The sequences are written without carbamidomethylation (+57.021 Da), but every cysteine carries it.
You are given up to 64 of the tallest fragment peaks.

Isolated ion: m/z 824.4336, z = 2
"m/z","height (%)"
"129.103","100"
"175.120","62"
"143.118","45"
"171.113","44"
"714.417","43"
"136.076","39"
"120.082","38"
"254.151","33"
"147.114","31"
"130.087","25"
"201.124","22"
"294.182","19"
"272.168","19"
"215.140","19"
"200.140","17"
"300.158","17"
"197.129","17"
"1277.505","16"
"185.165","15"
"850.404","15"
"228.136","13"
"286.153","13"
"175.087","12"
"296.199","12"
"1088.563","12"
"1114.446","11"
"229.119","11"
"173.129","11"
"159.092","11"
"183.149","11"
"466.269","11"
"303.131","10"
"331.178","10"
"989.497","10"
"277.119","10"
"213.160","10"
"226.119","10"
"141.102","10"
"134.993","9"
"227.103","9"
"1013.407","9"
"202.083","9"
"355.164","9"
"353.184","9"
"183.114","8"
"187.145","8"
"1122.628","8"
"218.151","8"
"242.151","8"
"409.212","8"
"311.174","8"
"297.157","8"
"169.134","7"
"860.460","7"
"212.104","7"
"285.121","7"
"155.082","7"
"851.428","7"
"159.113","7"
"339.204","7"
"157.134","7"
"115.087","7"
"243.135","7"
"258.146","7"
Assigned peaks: 147.114: y1 +K; 860.460: y7; 989.497: y8 +E; 1088.563: y9 +V; 171.113: b2 +AV; 300.158: b3 +E; 129.103: y1-18; 130.087: y1-17; 258.146: y2-17; 143.118: a2; 120.082: immonium F
Top candidate: AVEFLVETQNELQK 90%
Precursor mass error: +0.7 ppm; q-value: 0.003; Precursor neutral mass: 1646.853 Da; Residues whose order the peaks leave open: A1-V2, F4-L5, T8-Q13

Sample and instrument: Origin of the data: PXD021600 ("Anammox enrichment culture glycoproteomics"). Species listed for the study: Candidatus Kuenenia stuttgartensis and Candidatus Brocadia sapporoensis. Conditions of this sample: material: enrichment culture biomass. The digesting enzyme was trypsin. The peptide ions were fragmented by HCD; the mass spectrometer was Q Exactive.